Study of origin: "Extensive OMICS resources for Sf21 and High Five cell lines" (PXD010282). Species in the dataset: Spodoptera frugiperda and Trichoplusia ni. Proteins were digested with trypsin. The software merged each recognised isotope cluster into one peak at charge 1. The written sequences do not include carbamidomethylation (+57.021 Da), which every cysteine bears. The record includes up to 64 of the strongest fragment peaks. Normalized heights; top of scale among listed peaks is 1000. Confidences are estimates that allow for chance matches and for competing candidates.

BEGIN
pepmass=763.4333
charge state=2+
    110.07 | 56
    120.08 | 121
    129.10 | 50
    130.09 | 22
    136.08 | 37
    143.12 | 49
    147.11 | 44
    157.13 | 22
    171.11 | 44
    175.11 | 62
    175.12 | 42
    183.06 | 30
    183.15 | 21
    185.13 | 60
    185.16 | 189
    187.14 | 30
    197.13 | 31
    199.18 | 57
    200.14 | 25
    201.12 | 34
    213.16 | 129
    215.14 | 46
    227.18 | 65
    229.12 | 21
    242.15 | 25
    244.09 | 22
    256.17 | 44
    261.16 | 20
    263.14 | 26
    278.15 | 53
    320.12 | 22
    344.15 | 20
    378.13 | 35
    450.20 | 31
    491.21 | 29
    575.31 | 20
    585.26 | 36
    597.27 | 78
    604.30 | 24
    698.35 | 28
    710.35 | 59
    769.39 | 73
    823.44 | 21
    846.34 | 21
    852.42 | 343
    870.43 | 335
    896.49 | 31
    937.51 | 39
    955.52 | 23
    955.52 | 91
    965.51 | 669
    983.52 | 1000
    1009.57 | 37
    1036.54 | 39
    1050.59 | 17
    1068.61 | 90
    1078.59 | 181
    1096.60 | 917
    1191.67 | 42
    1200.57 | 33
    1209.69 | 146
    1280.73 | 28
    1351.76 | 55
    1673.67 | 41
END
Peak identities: 175.11 = y2 +VG; 585.26 = b5; 698.35 = b6 +I; 769.39 = b7 +A; 870.43 = b8 +T; 983.52 = b9 +L; 1096.60 = b10 +L; 1209.69 = b11 +L; 1280.73 = b12 +A; 1351.76 = b13 +A; 852.42 = b8-H2O; 965.51 = b9-H2O; 1078.59 = b10-H2O; 1191.67 = b11-H2O; 955.52 = a9; 1068.61 = a10; 143.12 = internal AV-CO; 157.13 = internal IA-CO; 171.11 = internal AV; 185.13 = internal IA; 187.14 = internal TL-CO; 197.13 = internal TL-H2O; 199.18 = internal LL-CO; 201.12 = internal DI-CO; 215.14 = internal TL; 227.18 = internal LL; 229.12 = internal DI; 242.15 = internal AAV; 256.17 = internal LAA
Potential peptides:
- SPREDIATLLLAAVG	0.99
Modifications: none; Formula: C67H116N18O22; Precursor error: +0.6 ppm; Intensity explained: 75%